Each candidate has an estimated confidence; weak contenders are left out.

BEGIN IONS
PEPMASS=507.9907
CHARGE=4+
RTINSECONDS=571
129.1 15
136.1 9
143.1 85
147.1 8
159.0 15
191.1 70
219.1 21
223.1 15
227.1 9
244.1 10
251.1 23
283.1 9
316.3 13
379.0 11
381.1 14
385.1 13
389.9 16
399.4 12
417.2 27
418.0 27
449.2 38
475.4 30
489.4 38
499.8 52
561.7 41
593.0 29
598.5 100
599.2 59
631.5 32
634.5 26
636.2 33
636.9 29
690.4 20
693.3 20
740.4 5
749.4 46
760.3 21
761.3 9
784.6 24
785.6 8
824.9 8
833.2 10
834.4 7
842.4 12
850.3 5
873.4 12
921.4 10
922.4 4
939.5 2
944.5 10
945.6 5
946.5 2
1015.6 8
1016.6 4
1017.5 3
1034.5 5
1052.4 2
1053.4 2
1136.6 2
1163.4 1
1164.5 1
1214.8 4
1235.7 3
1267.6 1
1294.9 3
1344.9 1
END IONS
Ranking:
  SMQDATQDHAALEAERQK - 99%
PTMs: none; Share of listed intensity explained: 32%; Cleavages seen: 12 of 17; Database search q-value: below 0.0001; Source protein: Cingulin (Cgn, P59242); Position in protein: 520-537; Organism: Mus musculus; Order not fixed by the main ion series: S1-M2, T6-Q7, A14-Q17
Fragment annotation:
- y1, 147.1
- y5, 631.5
- y5(2+), 316.3
- y6, 760.3
- y7, 873.4
- y8, 944.5
- y9, 1015.6
- y10(3+), 385.1
- y11, 1267.6
- y11(2+), 634.5
- y13(2+), 749.4
- y14(2+), 784.6
- y15(2+), 842.4
- y15(3+), 561.7
- b2, 219.1
- y1-18, 129.1
- a2, 191.1
- y6+i, 761.3
- y8+i, 945.6
- y9+i, 1016.6

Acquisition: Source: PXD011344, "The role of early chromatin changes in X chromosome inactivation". The sample under study is from Mus musculus. The sample: strain: TX1072 female embryonic stem cell line or derived clone; material: embryonic stem cell nuclear extract; extract: anti-FLAG immunoprecipitation, on-bead digest. Enzymatic digestion was performed using trypsin. Instrument = Orbitrap Fusion; fragmentation = HCD. Expect fragment mass errors of up to 0.5 m/z.